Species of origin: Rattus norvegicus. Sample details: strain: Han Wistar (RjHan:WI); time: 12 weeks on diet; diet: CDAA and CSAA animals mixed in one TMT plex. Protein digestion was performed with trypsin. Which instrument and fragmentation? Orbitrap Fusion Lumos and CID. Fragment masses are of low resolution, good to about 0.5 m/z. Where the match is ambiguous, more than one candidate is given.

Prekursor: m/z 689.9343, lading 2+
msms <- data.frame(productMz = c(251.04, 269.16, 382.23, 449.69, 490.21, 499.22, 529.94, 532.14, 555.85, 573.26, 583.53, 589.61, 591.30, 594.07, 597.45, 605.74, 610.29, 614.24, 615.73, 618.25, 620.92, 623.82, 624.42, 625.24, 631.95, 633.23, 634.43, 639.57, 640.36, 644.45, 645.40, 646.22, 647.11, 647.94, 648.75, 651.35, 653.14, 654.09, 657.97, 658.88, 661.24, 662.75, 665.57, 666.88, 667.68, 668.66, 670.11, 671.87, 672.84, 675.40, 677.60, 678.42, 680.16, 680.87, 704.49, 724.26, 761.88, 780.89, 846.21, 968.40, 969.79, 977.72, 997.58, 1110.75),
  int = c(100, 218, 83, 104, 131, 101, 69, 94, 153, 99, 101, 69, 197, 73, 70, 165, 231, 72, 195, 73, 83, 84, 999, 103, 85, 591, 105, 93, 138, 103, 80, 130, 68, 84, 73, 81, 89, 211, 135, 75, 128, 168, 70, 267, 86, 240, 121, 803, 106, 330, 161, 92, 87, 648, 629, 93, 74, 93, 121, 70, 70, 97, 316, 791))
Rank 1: [TMT6plex]-FLTLPPVLHL
Assignment confidence: high, 99%
Other contenders: none in contention
Mods: a TMT 6/10/11-plex tag on the N-terminus
Precursor mass error: -3.4 ppm
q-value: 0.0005
Source protein: Ubiquitin carboxyl-terminal hydrolase 7 (Usp7, Q4VSI4)
Protein positions: 396-405
Neutral mass: 1377.854 Da
Cleavage: one end was not made by the enzyme
Order not fixed by the main ion series: F1-L2, P5-V7
Fragment matches:
y2-H2O 251.04
y2 269.16
y3 382.23
b2 490.21
b3-H2O 573.26
b3 591.30
b9++ 624.42
y6 675.40
p-H2O++ 680.87
b4 704.49
b7 997.58
b8 1110.75